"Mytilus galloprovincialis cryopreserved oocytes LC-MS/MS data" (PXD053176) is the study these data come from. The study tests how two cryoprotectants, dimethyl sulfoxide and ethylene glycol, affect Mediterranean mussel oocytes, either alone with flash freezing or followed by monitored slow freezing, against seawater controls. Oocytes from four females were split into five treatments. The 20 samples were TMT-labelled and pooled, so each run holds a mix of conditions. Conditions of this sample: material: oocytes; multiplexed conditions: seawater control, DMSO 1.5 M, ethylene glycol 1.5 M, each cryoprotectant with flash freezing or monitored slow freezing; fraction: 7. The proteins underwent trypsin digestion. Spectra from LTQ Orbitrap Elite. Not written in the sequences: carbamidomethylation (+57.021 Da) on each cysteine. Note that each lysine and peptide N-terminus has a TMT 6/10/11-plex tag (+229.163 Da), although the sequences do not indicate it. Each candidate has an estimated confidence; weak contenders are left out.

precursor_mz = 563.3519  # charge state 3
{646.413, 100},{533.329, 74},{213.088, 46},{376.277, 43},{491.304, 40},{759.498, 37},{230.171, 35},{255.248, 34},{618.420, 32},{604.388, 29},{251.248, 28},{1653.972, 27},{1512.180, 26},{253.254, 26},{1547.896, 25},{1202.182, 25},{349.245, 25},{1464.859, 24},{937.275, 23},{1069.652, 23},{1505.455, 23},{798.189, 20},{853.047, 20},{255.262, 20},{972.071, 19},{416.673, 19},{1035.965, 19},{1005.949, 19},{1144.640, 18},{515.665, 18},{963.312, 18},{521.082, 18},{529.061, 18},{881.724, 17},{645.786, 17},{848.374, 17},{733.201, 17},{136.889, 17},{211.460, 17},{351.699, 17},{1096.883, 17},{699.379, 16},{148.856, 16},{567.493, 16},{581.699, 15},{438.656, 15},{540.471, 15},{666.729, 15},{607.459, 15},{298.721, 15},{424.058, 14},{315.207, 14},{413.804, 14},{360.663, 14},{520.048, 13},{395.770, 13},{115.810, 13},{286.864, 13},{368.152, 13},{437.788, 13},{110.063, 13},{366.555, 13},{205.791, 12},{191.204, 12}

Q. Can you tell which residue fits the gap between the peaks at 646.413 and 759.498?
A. Gap: 113.085 | Match: leucine or isoleucine (L/I) | Residue mass: 113.084

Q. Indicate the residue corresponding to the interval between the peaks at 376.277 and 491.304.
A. Taking the difference yields 115.027, in agreement with aspartate (D), residue mass 115.027.

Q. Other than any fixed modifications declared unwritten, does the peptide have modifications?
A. None to report.

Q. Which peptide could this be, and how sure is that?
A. FVGLLPDLLDK
Match probability: 99%
Close rivals: none

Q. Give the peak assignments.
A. 230.171 = tag ion | 349.245 = a1 | 376.277 = y1 | 491.304 = y2 | 533.329 = b3 | 604.388 = y3 | 618.420 = a4 | 646.413 = b4 | 759.498 = b5

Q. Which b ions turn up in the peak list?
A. b3, b4 and b5.

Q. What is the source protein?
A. Uncharacterized protein (MGAL_10B092321A, A0A8B6CB09), residues 45 to 55 (shared; other genes: 3).

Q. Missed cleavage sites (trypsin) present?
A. No site was missed.